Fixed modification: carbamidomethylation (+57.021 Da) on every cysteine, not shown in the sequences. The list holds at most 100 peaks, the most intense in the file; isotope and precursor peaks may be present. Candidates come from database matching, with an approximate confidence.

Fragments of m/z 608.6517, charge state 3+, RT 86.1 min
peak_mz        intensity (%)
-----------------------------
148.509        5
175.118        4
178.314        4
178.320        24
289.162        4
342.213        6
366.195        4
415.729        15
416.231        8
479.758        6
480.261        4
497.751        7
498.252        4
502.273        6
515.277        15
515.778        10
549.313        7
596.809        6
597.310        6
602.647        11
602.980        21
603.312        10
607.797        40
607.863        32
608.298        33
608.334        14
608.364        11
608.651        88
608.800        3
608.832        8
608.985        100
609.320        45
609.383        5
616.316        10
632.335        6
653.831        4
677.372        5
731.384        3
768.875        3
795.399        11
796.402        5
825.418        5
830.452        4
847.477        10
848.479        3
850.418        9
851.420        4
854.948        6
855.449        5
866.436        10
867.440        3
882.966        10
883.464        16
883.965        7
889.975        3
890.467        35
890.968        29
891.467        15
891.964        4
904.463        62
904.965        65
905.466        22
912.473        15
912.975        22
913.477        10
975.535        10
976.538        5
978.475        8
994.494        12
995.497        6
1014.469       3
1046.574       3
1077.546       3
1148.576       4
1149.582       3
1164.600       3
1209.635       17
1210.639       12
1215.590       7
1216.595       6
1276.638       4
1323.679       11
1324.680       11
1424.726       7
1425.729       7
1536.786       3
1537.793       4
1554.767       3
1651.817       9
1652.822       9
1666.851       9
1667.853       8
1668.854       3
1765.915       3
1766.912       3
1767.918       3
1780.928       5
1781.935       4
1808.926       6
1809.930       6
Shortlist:
  RDFIQAVQAYNTEIR	0.99
Elemental formula: C80H126N24O25 | Calculated monoisotopic mass: 1822.9326 Da | Intensity explained: 57% | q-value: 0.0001 | Stretches of unproven order: F3-I4
Peak assignments: 608.985 (prec 3+ M+1), 608.651 (prec 3+), 609.320 (prec 3+ M+2), 912.975 (prec 2+ M+1), 602.980 (prec-NH3 3+), 1209.635 (c10), 415.729 (b7 2+), 515.277 (b9 2+), 912.473 (prec 2+), 994.494 (y8), 1210.639 (c10 M+1), 602.647 (prec-H2O 3+), 795.399 (y6), 1323.679 (c11), 1324.680 (c11 M+1), 603.312 (prec-NH3 3+ M+1), 616.316 (z5), 975.535 (c8), 913.477 (prec 2+ M+2), 866.436 (y7), 847.477 (c7), 515.778 (b9 2+ M+1), 1666.851 (c14), 850.418 (z7), 1651.817 (z14), 1652.822 (z14+H), 1667.853 (c14 M+1), 978.475 (z8), 416.231 (b7 2+ M+1), 1424.726 (c12), 1425.729 (c12 M+1), 549.313 (c4), 497.751 (y8 2+), 479.758 (b8 2+), 597.310 (b10 2+ M+1), 596.809 (b10 2+), 632.335 (y5), 995.497 (y8 M+1), 502.273 (z4), 796.402 (y6 M+1), 976.538 (c8 M+1), 825.418 (b14 2+), 677.372 (c5), 1276.638 (z11), 653.831 (b11 2+), 289.162 (c2), 851.420 (z7+H), 1148.576 (z10), 480.261 (b8 2+ M+1), 366.195 (b6 2+), 830.452 (b7), 498.252 (y8 2+ M+1), 175.118 (y1), 1537.793 (z13+H), 1668.854 (c14 M+2), 1046.574 (c9), 1536.786 (z13), 768.875 (b13 2+), 867.440 (y7 M+1), 1164.600 (y10), 1149.582 (z10+H), 848.479 (c7 M+1), 1077.546 (z9), 731.384 (b6)

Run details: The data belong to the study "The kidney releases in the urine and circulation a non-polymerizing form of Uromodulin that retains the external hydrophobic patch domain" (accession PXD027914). Sample conditions: organism: Homo sapiens; method: Orbitrap Fusion Lumos, trypsin digest, EThcD. Cleavage enzyme: trypsin. The peptide ions were fragmented by EThcD.